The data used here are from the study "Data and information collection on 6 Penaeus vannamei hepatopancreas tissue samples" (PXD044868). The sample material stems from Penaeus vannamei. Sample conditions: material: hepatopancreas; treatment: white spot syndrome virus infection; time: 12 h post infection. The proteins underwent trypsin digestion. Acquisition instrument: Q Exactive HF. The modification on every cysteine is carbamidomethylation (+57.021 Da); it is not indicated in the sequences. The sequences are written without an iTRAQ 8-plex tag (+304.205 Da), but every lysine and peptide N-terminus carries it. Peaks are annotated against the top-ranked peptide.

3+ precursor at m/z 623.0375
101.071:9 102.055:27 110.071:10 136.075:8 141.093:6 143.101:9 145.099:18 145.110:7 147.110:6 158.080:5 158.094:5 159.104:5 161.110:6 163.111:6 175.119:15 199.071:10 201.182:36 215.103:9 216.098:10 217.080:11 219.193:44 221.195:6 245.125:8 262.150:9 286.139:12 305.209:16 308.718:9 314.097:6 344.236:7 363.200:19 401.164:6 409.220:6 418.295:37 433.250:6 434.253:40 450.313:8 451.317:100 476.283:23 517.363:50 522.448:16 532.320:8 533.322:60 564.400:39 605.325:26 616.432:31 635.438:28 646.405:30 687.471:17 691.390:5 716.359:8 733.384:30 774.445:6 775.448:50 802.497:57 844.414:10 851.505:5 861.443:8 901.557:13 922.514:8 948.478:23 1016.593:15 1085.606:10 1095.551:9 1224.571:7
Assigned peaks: {"102.055": "E immonium", "286.139": "int. VAD", "305.209": "tag ion", "401.164": "int. ADVD", "418.295": "b(1)", "451.317": "y(1)", "517.363": "b(2)", "564.400": "y(2)", "616.432": "b(3)", "635.438": "y(3)", "687.471": "b(4)", "802.497": "b(5)", "851.505": "y(5)", "901.557": "b(6)", "1016.593": "b(7)", "1085.606": "b(8)-H2O"}
Suggested sequence: LVVADVDSEAIK (confidence 0.99)
Precursor error: -0.9 ppm | Intensity explained: 40% | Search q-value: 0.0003 | From protein: Myosin heavy chain type 1 (C7M84_008946, A0A423T857) | Observed mass: 1866.091 Da